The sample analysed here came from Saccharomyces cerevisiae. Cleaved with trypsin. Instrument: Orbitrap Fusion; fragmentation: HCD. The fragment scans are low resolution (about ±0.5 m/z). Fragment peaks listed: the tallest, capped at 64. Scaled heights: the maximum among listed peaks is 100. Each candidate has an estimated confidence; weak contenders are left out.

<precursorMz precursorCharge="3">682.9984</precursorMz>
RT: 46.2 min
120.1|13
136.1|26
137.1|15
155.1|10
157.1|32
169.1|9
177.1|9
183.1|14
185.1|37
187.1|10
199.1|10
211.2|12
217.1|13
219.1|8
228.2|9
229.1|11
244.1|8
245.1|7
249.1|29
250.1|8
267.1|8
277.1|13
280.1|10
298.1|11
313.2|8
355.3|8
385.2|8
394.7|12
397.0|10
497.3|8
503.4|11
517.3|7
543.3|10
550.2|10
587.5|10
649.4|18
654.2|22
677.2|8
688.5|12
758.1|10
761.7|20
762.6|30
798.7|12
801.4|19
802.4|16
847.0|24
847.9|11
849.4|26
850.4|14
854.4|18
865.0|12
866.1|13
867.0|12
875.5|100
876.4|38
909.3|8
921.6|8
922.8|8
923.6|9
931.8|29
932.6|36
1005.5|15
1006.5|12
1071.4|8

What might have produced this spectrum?
#1 SPLGGIFSDIEHNHC[+57.0215]VEK[+8.0142] (99%)

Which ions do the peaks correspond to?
{"155.1": "y1", "543.3": "y4", "587.5": "y9++", "688.5": "y11++", "761.7": "y12++", "847.0": "y14++", "875.5": "y15++", "185.1": "b2", "298.1": "b3", "355.3": "b4", "267.1": "y2-NH3", "922.8": "y16-H2O++", "280.1": "b3-H2O", "157.1": "a2", "654.2": "y17+++ or b7-H2O", "677.2": "precursor-H2O+++", "120.1": "imm. F"}

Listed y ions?
y1, y4, y9, y11, y12, y14 and y15.

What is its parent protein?
5'-3' exoribonuclease 1 (XRN1, P22147), residues 691 to 708.

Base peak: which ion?
It is y15++ at m/z 875.5: the last 15 residues (GGIFSDIEHNHCVEK), charge 2+.